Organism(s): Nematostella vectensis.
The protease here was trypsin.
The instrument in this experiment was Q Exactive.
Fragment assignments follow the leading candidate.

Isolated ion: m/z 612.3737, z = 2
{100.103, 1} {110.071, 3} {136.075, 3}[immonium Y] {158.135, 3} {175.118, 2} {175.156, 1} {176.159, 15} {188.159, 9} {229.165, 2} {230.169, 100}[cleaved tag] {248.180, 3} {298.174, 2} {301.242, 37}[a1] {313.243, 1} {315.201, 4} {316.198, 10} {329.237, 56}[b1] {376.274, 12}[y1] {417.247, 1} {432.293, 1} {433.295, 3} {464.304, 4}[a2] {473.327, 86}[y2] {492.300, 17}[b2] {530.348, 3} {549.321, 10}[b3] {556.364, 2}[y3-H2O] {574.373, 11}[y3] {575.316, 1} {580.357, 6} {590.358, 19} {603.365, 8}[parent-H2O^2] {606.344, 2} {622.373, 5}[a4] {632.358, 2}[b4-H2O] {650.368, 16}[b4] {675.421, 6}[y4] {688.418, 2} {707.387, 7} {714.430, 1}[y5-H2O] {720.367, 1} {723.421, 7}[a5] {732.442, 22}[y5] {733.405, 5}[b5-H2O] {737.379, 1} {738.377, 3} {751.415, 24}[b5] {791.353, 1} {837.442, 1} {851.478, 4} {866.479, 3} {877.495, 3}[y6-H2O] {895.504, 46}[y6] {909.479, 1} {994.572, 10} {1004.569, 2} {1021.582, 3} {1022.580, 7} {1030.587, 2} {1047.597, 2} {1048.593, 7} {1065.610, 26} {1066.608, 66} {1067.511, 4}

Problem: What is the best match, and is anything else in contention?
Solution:
#1 (tmt)-VYGTTPK(tmt), 99%

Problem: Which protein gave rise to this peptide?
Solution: Gelsolin-like domain-containing protein (NEMVEDRAFT_v1g177729, A7RGU9), residues 171 to 177.

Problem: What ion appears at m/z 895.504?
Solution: Ion y6 is the peak at m/z 895.504: the last 6 residues (YGTTPK), charge 1+.

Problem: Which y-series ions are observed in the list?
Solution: y1, y2, y3, y4, y5 and y6.

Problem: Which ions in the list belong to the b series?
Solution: b1, b2, b3, b4 and b5.